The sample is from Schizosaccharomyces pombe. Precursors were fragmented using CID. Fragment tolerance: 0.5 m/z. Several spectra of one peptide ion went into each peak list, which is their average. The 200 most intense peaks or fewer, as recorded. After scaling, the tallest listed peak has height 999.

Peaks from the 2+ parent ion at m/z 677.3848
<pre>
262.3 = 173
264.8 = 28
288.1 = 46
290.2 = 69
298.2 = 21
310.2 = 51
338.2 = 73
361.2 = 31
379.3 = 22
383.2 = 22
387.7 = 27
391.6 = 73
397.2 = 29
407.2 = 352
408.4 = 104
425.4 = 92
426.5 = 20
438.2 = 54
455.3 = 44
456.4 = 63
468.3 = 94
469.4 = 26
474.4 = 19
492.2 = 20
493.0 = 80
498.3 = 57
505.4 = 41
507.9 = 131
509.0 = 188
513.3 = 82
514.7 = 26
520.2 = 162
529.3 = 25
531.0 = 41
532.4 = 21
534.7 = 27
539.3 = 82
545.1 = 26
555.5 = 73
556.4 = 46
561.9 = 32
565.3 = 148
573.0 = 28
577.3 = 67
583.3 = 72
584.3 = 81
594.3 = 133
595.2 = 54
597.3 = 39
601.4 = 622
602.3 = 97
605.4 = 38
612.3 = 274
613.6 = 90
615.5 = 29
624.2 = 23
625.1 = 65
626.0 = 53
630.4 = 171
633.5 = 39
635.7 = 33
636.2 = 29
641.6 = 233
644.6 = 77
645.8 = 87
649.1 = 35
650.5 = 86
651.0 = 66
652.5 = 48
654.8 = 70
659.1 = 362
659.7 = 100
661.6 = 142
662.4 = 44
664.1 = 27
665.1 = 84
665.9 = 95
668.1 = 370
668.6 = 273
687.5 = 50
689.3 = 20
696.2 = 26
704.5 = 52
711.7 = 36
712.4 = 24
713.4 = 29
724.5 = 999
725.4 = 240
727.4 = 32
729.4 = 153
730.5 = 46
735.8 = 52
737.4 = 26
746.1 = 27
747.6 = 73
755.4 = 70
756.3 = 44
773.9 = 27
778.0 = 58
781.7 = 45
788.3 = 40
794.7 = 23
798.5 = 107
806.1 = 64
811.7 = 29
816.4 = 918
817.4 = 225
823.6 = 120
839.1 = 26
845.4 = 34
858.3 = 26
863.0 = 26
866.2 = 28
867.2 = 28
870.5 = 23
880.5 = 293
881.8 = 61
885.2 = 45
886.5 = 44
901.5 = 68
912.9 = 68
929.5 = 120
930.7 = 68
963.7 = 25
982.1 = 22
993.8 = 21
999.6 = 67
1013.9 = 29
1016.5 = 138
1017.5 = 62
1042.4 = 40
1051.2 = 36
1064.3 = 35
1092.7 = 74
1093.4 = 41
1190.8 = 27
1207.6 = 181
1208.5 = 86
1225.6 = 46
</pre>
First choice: Q[Gln->pyro-Glu]IISISKPLEDK
Confidence: 99%
Modifications: cyclisation to pyroglutamate on Q1
Elemental formula: C61H104N14O20
Calculated monoisotopic mass: 1352.7551 Da
Bonds covered: 8 of 11
Protein: Uncharacterized protein C1F12.04c (SPAC1F12.04c, Q10346)
Protein's organism: Schizosaccharomyces pombe
Residues the ladder does not order: Q1-I2, P8-E10
Fragment matches:
ion	m/z
y7	816.4
y5	601.4
p-H2O++	668.1
b4-H2O	407.2
y7 iso1	817.4
y9++	509.0
b11	1207.6
b5-H2O	520.2
y6	729.4
y10++	565.3
y9	1016.5
y8	929.5
b4-H2O iso1	408.4
y5 iso1	602.3
b11 iso1	1208.5
y5-NH3	584.3
b10	1092.7
b3	338.2
y5-H2O	583.3
y9 iso1	1017.5
a3	310.2
y6 iso1	730.5
a4	397.2
y6-NH3	712.4